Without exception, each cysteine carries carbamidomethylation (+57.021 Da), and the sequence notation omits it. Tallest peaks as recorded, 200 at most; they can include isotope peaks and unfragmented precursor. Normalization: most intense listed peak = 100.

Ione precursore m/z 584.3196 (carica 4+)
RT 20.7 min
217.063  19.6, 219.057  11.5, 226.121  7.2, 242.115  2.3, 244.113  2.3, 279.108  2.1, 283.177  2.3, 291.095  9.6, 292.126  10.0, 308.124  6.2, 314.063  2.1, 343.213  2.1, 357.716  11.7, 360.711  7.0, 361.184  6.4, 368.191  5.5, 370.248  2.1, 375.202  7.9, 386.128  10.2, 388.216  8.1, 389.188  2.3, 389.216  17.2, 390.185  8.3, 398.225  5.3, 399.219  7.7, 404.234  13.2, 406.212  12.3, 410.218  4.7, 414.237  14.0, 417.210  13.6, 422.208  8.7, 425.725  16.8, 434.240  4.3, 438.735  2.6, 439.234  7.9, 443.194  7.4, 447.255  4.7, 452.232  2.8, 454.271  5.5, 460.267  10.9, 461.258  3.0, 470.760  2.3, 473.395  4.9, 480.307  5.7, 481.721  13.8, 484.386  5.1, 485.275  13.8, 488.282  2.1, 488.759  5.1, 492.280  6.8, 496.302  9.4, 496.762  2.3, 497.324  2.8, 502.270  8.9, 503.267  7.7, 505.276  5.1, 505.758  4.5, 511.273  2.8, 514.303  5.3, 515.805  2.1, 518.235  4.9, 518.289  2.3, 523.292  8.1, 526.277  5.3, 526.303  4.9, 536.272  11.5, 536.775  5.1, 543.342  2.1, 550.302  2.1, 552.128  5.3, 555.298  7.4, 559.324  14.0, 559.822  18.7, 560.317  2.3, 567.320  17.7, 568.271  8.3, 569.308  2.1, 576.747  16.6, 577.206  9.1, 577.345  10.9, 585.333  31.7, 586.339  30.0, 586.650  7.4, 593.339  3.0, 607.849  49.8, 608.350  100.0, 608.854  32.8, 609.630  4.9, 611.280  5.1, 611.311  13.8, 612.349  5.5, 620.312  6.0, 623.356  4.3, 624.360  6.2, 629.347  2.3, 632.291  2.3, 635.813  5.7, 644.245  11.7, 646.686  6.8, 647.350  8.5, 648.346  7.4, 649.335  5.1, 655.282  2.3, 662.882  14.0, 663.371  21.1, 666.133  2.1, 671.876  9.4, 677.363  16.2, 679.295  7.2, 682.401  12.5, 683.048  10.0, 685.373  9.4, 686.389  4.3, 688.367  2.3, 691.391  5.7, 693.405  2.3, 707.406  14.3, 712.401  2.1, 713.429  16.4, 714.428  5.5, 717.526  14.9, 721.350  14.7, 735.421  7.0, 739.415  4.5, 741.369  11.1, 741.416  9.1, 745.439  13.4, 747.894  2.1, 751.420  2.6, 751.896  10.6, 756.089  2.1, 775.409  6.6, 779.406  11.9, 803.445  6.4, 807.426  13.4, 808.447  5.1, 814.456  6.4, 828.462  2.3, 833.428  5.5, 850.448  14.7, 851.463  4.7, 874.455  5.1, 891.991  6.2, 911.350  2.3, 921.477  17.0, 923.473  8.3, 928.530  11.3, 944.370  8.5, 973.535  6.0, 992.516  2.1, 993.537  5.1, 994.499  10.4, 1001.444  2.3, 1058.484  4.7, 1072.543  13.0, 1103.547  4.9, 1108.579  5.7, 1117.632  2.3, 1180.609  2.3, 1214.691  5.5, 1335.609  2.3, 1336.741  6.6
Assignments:
607.849,y12++
663.371,y13-NH3++
559.822,y11++ 13C
389.216,y4
921.477,b10
713.429,y7
707.406,y14++
559.324,y11++
662.882,y13-H2O++
807.426,b9
671.876,y13++
973.535,b20++
714.428,y7 13C
1214.691,y12
993.537,b21-NH3++
1103.547,b12-NH3
452.232,b10-H2O++
496.762,b11++
1117.632,y11
488.282,y5
515.805,y10++
992.516,b11
Assignment: AAEGPKPVGNAQPSGFLKPVGNAK - probable
Mods: none
Formula: C104H168N30O31
Calculated mass: 2333.2492 Da
Matched intensity: 18%
Order not shown by the fragments: A1-G9, G15-L17, K18-P19, G21-K24

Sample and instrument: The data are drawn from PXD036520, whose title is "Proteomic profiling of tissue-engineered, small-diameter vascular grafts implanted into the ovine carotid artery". In terms of species, the sample is from Ovis aries. Proteomic profiling of biodegradable small-diameter tissue-engineered vascular grafts explanted from the sheep carotid artery after long-term implantation, to find molecular signatures of graft remodelling or failure. Grafts are compared with intact contralateral carotid arteries from the same animals. The peptides result from digestion with trypsin. The experiment used timsTOF Pro as its mass spectrometer.